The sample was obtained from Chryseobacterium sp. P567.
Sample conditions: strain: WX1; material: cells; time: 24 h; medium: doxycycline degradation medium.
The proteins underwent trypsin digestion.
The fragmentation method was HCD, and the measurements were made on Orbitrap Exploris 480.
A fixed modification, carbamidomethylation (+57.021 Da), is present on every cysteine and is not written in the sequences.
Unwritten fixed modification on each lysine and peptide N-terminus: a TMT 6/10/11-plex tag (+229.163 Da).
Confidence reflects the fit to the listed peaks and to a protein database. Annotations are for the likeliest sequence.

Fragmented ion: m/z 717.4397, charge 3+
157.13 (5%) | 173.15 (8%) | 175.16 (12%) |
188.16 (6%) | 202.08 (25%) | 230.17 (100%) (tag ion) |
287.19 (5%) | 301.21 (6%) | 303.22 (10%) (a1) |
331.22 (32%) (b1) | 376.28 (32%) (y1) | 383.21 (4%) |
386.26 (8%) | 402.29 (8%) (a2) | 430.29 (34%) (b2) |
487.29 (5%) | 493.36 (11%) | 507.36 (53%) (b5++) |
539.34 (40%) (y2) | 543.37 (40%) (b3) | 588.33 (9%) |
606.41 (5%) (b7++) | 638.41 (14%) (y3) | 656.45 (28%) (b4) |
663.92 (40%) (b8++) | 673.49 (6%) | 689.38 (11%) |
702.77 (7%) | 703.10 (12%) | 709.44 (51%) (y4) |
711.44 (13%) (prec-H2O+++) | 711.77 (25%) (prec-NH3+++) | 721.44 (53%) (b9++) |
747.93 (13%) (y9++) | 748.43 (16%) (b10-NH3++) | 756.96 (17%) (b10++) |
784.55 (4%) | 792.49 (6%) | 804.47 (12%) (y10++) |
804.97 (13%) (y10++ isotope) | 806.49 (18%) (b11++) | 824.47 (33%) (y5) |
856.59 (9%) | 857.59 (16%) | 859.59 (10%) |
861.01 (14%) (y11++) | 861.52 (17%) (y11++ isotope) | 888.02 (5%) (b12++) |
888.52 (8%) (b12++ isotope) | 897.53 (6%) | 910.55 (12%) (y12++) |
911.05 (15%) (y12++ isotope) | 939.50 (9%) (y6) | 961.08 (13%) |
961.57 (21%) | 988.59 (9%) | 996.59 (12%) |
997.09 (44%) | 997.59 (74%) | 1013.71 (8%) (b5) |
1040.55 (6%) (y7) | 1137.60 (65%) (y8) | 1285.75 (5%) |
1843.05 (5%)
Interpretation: TVIIKPTDDAVYK (0.99)
Modified residues: only the fixed ones; Calculated mass: 2149.2967 Da; Precursor mass error: +0.3 ppm; Intensity explained: 70%; Bond coverage: 12 of 12; Neutral mass: 2149.297 Da; Specificity: one end was not made by the enzyme